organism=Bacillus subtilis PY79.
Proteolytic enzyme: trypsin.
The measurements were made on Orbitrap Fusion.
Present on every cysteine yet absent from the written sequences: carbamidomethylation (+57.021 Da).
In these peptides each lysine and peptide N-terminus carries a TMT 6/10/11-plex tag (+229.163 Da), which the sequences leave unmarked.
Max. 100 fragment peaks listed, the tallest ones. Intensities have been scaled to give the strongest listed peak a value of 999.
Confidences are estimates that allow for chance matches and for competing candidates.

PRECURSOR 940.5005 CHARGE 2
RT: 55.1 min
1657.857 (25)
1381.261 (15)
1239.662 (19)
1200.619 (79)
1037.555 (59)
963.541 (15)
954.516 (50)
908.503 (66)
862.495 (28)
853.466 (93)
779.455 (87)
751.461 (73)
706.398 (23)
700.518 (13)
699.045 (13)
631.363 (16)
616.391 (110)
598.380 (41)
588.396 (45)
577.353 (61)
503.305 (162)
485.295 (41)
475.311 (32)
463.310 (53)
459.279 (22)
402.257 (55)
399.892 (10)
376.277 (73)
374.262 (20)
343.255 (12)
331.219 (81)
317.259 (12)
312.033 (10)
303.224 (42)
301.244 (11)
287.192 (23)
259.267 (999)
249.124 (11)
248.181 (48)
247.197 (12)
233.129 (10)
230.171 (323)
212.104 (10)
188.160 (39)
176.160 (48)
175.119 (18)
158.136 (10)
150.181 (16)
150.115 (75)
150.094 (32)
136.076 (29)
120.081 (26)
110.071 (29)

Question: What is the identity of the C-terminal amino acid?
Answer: Lysine, written K.

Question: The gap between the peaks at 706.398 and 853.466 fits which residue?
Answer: Spacing 147.068 -> phenylalanine (F), residue mass 147.068.

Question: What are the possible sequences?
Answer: TATIYM(ox)TFENSK
Certainty: 99%

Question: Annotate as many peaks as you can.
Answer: 376.277: y1; 463.310: y2; 577.353: y3; 706.398: y4; 853.466: y5; 954.516: y6; 331.219: b1; 402.257: b2; 503.305: b3; 616.391: b4; 779.455: b5; 1037.555: y7-CH4SO; 1200.619: y8-CH4SO; 485.295: b3-H2O; 598.380: b4-H2O; 862.495: b6-CH4SO; 963.541: b7-CH4SO; 303.224: a1; 374.262: a2; 475.311: a3; 588.396: a4; 751.461: a5; 908.503: precursor-CH4SO++; 120.081: imm(F); 136.076: imm(Y); 230.171: intact tag

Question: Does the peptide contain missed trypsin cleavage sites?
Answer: None present.

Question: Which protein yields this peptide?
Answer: Spore coat protein GerQ (gerQ, P39620), residues 110 to 121.

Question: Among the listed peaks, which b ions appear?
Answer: b1, b2, b3, b4 and b5.

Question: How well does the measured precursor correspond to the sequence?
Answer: Computed m/z 940.4974, giving +3.3 ppm error.